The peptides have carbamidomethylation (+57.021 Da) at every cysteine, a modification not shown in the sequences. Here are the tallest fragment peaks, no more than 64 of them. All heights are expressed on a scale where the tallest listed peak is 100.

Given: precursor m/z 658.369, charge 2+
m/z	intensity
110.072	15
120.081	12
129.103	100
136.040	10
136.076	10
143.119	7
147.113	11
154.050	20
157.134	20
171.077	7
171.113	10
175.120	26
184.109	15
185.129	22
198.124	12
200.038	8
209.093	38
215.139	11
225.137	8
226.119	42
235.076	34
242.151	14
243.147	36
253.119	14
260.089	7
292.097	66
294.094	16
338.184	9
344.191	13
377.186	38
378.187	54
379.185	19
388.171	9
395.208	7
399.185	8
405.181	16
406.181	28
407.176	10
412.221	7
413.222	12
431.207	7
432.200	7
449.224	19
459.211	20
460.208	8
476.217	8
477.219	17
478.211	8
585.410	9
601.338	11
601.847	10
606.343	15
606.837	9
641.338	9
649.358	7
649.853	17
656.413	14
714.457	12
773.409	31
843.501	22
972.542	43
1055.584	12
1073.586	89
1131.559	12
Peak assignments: 175.12: y1+ +R | 585.41: y5+ | 714.46: y6+ +E | 843.50: y7+ +E | 972.54: y8+ +E | 1073.59: y9+ +T | 601.34: y10++ +K | 243.15: b2+ +NK | 344.19: b3+ +T | 1055.58: y9-H2O+ | 225.14: b2-H2O+ | 226.12: b2-NH3+ | 449.22: b8-H2O++ | 649.36: p-H2O++ | 649.85: p-NH3++
Peptide call: NKTEEEIALLR [99%]
Modifications: none | Calculated mass: 1314.7143 Da | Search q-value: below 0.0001 | Neutral mass: 1314.723 Da | Stretches of unproven order: I7-L10

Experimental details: The biological material was derived from Arabidopsis thaliana. The sample: strain: Col-0; genotype: wild type; treatment: 15N metabolic labelling. Digestion of the proteins employed trypsin. Fragmentation by HCD; spectra measured on Orbitrap Exploris 240.